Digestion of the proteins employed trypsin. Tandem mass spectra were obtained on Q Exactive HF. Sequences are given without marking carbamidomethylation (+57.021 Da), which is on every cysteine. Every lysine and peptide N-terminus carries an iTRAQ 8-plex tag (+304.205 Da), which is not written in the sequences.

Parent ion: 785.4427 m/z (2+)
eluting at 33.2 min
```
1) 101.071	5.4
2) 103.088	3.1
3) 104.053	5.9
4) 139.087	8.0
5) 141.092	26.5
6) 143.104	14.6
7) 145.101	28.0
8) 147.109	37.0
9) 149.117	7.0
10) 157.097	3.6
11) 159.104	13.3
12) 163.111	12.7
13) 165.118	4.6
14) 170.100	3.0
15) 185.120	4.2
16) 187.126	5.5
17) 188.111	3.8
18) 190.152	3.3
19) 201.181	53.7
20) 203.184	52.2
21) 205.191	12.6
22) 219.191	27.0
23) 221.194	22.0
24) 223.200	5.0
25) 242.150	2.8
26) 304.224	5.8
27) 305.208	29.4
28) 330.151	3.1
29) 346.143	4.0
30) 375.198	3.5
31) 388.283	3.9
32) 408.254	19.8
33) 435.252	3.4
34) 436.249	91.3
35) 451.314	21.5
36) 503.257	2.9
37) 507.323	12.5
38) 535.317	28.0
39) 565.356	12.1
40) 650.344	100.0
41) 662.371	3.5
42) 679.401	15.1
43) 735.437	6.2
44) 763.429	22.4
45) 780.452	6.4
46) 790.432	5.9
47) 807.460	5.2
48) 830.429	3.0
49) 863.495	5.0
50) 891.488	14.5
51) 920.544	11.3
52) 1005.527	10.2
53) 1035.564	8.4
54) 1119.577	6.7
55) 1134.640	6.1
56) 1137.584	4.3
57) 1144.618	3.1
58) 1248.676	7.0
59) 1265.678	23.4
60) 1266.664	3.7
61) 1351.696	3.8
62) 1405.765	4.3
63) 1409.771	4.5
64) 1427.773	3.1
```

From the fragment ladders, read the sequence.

Taking the precursor at m/z 785.4427 with its charge of 2+, we get a neutral mass of 1568.871 Da.

y series (read from the C-terminus; start 19.018, water plus a proton):
y1 451.314: +432.296 = K(+304.21)
y2 565.356: +114.042 = N
y3 679.401: +114.045 = N
y4 807.460: +128.059 = Q
y5 920.544: +113.084 = L/I
y6 1035.564: +115.020 = D
y7 1134.640: +99.076 = V
Beyond the last y ion, up to the whole peptide (MH+): 435.24 = M with the terminal +304.21

The b series is read from the N-terminus and starts from a proton (1.007):
b1 436.249: +435.242 = M with the terminal +304.21
b2 535.317: +99.068 = V
b3 650.344: +115.027 = D
b4 763.429: +113.085 = L/I
b5 891.488: +128.059 = Q
b6 1005.527: +114.039 = N
b7 1119.577: +114.050 = N
The last b ion falls 432.29 short of MH+ minus water, which corresponds to K(+304.21)

Peptide: MVDLQNNK | calculated mass: 1568.881 Da. Note that the steps do not separate L from I.

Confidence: 0.99
Assigned peaks: 650.34 b3; 436.25 b1; 535.32 b2; 763.43 b4; 451.31 y1; 408.25 a1; 679.40 y3; 891.49 b5; 507.32 a2; 565.36 y2; 920.54 y5; 1005.53 b6; 1035.56 y6; 1119.58 b7; 735.44 a4; 1134.64 y7; 790.43 y4-NH3; 104.05 immonium M; 101.07 immonium Q; 807.46 y4; 863.50 a5; 662.37 y3-NH3; 242.15 LQ internal